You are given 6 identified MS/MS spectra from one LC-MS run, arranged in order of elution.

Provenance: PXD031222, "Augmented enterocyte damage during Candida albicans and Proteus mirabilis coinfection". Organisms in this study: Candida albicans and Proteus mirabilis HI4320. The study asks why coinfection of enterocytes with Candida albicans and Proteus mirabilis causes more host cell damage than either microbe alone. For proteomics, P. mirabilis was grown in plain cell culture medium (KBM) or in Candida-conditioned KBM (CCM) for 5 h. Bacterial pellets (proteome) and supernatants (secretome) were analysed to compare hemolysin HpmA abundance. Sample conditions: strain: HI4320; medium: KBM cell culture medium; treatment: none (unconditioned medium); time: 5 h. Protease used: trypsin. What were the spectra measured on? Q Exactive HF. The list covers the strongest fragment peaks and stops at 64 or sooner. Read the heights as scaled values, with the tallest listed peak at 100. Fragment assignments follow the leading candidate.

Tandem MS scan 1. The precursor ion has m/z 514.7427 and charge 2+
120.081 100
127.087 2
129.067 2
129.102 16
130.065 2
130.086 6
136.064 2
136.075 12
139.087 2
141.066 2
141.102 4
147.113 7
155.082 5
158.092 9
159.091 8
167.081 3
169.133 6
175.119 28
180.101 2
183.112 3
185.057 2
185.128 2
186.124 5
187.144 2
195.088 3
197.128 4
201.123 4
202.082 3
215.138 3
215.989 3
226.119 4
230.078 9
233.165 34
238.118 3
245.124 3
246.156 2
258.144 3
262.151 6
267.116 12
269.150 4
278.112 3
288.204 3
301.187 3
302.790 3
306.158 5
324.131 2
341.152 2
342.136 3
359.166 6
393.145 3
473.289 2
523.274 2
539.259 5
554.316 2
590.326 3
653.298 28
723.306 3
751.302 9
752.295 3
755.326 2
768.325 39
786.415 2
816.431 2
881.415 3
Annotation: 175.119: y1 +R, 262.151: y2 +S, 539.259: y4 +YN, 768.325: y6 +N[Deamidated]N, 881.415: y7 +I, 653.298: b5, 158.092: y1-NH3, 245.124: y2-NH3, 751.302: y6-NH3, 359.166: b3-NH3, 233.165: a2, 202.082: int. NS, 230.078: int. N[Deamidated]N, 278.112: int. NY, 120.081: immonium F, 136.075: immonium Y
Putative peptide: FIN[Deamidated]NYNSR
Certainty: near certain, 98%
Also possible: n/a
Mass error: -1.4 ppm
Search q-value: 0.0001
Neutral mass: 1027.471 Da
Stretches of unproven order: N3-N4

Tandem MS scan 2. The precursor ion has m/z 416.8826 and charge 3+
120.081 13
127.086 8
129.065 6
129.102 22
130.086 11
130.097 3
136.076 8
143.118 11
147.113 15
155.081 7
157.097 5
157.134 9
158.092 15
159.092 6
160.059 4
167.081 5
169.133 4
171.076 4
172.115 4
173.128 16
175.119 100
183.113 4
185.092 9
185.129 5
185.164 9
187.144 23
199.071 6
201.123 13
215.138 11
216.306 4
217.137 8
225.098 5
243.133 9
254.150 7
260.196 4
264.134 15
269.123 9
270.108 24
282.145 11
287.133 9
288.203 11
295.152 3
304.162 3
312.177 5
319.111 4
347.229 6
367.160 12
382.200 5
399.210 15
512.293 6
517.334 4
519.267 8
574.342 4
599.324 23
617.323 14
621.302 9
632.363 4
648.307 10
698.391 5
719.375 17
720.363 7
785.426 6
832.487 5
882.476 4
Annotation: 175.119: y1 +R, 312.177: y2 +H, 399.210: y3 +S, 512.293: y4 +L, 599.324: y5 +S, 698.391: y6 +V, 785.426: y7 +S, 882.476: y8 +P, 155.081: b2 +[Delta:H(2)C(2)]-AG, 270.108: b3 +D, 367.160: b4 +P, 158.092: y1-NH3, 295.152: y2-NH3, 127.086: a2, 264.134: int. PPS-H2O, 282.145: int. PPS
Putative peptide: [Delta:H(2)C(2)]-AGDPPSVSLSHR
Certainty: very likely, 85%
Also possible: n/a
Mass error: +0.1 ppm
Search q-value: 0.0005
Neutral mass: 1247.626 Da
Stretches of unproven order: A1-G2

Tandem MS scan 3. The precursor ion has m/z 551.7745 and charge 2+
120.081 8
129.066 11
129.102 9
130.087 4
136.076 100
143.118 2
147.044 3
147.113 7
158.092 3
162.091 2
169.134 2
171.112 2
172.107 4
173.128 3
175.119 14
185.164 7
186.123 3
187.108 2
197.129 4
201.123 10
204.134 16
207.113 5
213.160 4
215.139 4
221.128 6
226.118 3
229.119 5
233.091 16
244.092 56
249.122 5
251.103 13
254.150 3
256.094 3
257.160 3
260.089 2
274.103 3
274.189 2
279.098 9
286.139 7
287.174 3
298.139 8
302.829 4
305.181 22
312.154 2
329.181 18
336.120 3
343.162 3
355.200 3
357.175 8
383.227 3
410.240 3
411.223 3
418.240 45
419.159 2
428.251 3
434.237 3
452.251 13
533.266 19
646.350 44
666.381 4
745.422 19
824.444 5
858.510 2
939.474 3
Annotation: 147.113: y1 +K, 204.134: y2 +G, 305.181: y3 +T, 452.251: y4 +F, 666.381: y6 +IT, 824.444: y8 +GT, 939.474: y9 +D, 279.098: b2 +YD, 336.120: b3 +G, 129.102: y1-H2O, 130.087: y1-NH3, 186.123: y2-H2O, 187.108: y2-NH3, 287.174: y3-H2O, 434.237: y4-H2O, 419.159: b4-H2O, 251.103: a2, 256.094: int. DGT-H2O, 274.103: int. DGT, 120.081: immonium F, 136.076: immonium Y
Putative peptide: YDGTITFTGK
Certainty: near certain, 99%
Also possible: n/a
Mass error: +0.2 ppm
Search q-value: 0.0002
Neutral mass: 1101.534 Da
Stretches of unproven order: I5-T6

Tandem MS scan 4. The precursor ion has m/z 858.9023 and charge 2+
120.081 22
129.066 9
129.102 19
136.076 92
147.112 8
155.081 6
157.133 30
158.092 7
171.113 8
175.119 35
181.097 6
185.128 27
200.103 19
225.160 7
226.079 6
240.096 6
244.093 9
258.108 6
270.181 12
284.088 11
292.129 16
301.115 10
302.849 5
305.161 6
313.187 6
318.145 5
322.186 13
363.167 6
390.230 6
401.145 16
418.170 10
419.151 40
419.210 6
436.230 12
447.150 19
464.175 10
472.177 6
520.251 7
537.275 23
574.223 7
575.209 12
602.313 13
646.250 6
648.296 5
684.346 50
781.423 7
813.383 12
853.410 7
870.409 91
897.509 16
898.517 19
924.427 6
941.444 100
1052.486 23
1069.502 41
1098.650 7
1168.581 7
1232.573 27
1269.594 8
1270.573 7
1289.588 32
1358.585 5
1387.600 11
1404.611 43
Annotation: 175.119: y1 +R, 322.186: y2 +F, 436.230: y3 +N, 537.275: y4 +T, 684.346: y5 +F, 813.383: y6 +E, 870.409: y7 +G, 941.444: y8 +A, 1069.502: y9 +Q, 1232.573: y10 +Y, 1289.588: y11 +G, 1404.611: y12 +N[Deamidated], 185.128: b2 +LA, 313.187: b3 +Q, 648.296: b6 +N[Deamidated]GY, 158.092: y1-NH3, 305.161: y2-NH3, 520.251: y4-NH3, 924.427: y8-NH3, 1052.486: y9-NH3, 1387.600: y12-NH3, 157.133: a2, 129.066: int. AG, 200.103: int. AQ, 240.096: int. AGE-H2O, 244.093: int. QN[Deamidated], 258.108: int. AGE, 292.129: int. YQ, 301.115: int. QN[Deamidated]G, 363.167: int. YQA, 464.175: int. QN[Deamidated]GY, 120.081: immonium F, 136.076: immonium Y
Putative peptide: LAQN[Deamidated]GYQAGEFTNFR
Certainty: very likely, 90%
Also possible: n/a
Mass error: -0.2 ppm
Neutral mass: 1715.790 Da
Stretches of unproven order: L1-A2

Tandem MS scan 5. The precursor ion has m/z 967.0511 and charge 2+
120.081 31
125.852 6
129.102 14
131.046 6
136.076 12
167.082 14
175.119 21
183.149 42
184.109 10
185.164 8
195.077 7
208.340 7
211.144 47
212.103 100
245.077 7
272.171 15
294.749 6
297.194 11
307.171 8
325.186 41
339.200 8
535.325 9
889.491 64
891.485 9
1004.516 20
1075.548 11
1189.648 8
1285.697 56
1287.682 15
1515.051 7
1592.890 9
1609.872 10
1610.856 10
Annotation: 175.119: y1 +R, 889.491: y9, 1004.516: y10 +N[Deamidated], 1075.548: y11 +A, 1285.697: y13 +PL, 1609.872: y16 +PNI, 211.144: b2 +LP, 535.325: b5 +IPN, 183.149: a2, 184.109: int. PN-CO, 212.103: int. PN, 325.186: int. IPN
Putative peptide: LPIPNIPLAN[Deamidated]AGTAMAVIR
Certainty: very likely, 90%
Also possible: n/a
Mass error: +0.5 ppm
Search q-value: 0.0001
Neutral mass: 1932.088 Da
Stretches of unproven order: L1-P2, P4-N5, P7-L8, A11-I18

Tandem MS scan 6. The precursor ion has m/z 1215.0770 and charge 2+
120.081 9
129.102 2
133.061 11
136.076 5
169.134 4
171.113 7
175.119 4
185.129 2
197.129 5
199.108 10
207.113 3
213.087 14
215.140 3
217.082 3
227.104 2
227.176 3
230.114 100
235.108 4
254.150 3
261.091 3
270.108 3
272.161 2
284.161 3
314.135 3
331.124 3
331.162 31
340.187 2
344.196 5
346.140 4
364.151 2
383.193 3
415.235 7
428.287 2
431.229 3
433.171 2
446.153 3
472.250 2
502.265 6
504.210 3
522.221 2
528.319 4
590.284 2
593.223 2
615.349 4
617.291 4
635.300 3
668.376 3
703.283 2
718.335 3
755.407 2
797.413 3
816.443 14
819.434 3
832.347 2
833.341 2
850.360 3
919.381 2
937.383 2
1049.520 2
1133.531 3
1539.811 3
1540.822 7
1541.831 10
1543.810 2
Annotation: 133.061: y1 +N, 230.114: y2 +P, 331.162: y3 +T, 235.108: b2 +FS, 364.151: b3 +E, 593.223: b5 +ND, 850.360: b8 +TGV, 937.383: b9 +S, 213.087: y2-NH3, 314.135: y3-NH3, 346.140: b3-H2O, 832.347: b8-H2O, 919.381: b9-H2O, 207.113: a2, 169.134: int. PV-CO, 171.113: int. LG, 185.129: int. AL, 197.129: int. PV, 199.108: int. TP, 215.140: int. IT, 217.082: int. SE, 254.150: int. LGT-H2O, 272.161: int. LGT, 284.161: int. VSP, 331.124: int. SEN, 344.196: int. PVF, 415.235: int. PVFA, 431.229: int. SPVF, 446.153: int. SEND, 528.319: int. PVFAL, 120.081: immonium F, 136.076: immonium Y
Putative peptide: FSENDTGVSPVFALGTEYAITPN
Certainty: very likely, 90%
Also possible: n/a
Mass error: -1.6 ppm
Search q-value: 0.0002
Neutral mass: 2428.139 Da
Stretches of unproven order: F1-S2, N4-D5, T6-V8, P10-I20